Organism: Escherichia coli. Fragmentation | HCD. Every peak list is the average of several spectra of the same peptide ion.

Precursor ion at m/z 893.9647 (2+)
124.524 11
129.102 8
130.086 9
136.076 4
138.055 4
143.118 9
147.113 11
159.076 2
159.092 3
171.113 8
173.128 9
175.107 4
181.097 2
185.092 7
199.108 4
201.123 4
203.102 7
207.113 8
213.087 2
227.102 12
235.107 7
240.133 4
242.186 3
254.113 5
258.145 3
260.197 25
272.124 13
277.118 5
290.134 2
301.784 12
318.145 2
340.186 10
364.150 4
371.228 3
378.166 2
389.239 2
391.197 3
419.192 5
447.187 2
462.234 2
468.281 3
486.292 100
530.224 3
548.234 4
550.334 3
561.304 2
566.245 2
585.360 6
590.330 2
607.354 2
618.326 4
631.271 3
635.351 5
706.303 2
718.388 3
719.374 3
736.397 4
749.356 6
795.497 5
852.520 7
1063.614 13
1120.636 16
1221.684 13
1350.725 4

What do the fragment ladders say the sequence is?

Precursor m/z 893.9647, charge 2+, neutral mass 1785.915 Da.

y series, C-terminal residue first, counted from water plus a proton (19.018):
y1 147.113: +128.095 = K
y2 260.197: +113.084 = L/I
y3 389.239: +129.042 = E
y4 486.292: +97.053 = P
y5 585.360: +99.068 = V
y7 795.497: +210.137 = possibly L/I + P (order not shown)
y8 852.520: +57.023 = G
y10 1063.614: +211.094 = possibly N + P (order not shown)
y11 1120.636: +57.022 = G
y12 1221.684: +101.048 = T
y13 1350.725: +129.041 = E
Delta (MH+ - last y): 436.20 = a gap (residues unknown)

In the b series, reading runs from the N-terminus and begins at a proton (1.007):
b2 203.102: +202.095 = possibly A + M, or C + V, or T + T (order not shown)
b3 290.134: +87.032 = S
b5 566.245: +276.111 = possibly E + F (order not shown)

Across the two ladders, b 290.134 to the complement of y 1350.725: 147.07 = F

Together the steps give {202.095}SFETG{211.094}G{210.137}VPELK, with each open stretch written as its mass. L stands for leucine or isoleucine, which have the same mass.

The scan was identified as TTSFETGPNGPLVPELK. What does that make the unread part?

202.095 = TT (calculated 202.095)
211.094 = PN (calculated 211.096)
210.137 = PL (calculated 210.137)
The whole peptide comes to 1785.915 Da, against 1785.915 measured.

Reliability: secure
Ion assignments: y1-H2O = 129.102, y1-NH3 = 130.086, y1 = 147.113, int TG = 159.076, a2 = 175.107, b2-H2O = 185.092, int PE-CO = 199.108, b2 = 203.102, int SF-CO = 207.113, int PE = 227.102, int SF = 235.107, y2-H2O = 242.186, y2 = 260.197, b3-H2O = 272.124, int FE = 277.118, b3 = 290.134, int PEL = 340.186, int SFE = 364.150, y3-H2O = 371.228, int FET = 378.166, y3 = 389.239, b4-H2O = 419.192, y4-H2O = 468.281, y4 = 486.292, b5-H2O = 548.234, b5 = 566.245, y5 = 585.360, b7-H2O = 706.303, y7 = 795.497, y8 = 852.520, y10 = 1063.614, y11 = 1120.636, y12 = 1221.684, y13 = 1350.725